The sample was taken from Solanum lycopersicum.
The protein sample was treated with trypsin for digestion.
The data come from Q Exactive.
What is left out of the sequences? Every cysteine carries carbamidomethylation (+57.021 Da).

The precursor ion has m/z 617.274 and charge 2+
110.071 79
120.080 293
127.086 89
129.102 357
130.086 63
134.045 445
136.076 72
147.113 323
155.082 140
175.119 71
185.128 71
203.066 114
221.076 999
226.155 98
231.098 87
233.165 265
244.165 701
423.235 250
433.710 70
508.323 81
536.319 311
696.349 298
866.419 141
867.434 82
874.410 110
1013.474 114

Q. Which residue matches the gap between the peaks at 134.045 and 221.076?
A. For a gap of 87.031, the match is serine (S), with residue mass 87.032.

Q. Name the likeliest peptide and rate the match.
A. LATHLCSTESD
Certainty: 0.99

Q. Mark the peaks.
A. 221.076 -> y2+, 134.045 -> y1+, 536.319 -> b5+, 696.349 -> b6+, 423.235 -> b4+, 866.419 -> b8-H2O+, 203.066 -> y2-H2O+, 1013.474 -> b9+, 231.098 -> internal TE, 508.323 -> a5+, 110.071 -> Imm-H, 185.128 -> b2+, 433.710 -> b8-H2O++